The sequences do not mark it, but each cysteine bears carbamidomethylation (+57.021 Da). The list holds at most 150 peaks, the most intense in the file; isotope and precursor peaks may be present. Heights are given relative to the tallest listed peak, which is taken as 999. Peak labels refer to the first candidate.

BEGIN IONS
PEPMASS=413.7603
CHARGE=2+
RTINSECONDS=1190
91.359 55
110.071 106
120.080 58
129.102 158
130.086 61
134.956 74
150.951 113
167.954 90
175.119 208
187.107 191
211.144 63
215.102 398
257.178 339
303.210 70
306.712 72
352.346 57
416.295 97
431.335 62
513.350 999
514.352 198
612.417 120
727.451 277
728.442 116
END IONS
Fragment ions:
| m/z | ion |
|---|---|
| 175.12 | y(1) |
| 187.11 | a(2) |
| 211.14 | int(PL) |
| 215.10 | b(2) |
| 257.18 | y(4)^2+ |
| 303.21 | y(2) |
| 306.71 | y(5)^2+ |
| 416.30 | y(3) |
| 513.35 | y(4) |
| 514.35 | y(4) isotope |
| 612.42 | y(5) |
| 727.45 | y(6) |
Best hit: VDVPLKR
Reliability: 0.99
Next best: n/a
Chemical formula: C37H67N11O10
Theoretical neutral mass: 825.5072 Da
Explained intensity: 76%
Cleavages seen: 6 of 6
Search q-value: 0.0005
Stretches of unproven order: none

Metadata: Experimental condition: organism: Plasmodium falciparum. Digested with trypsin. How were the ions fragmented? By HCD.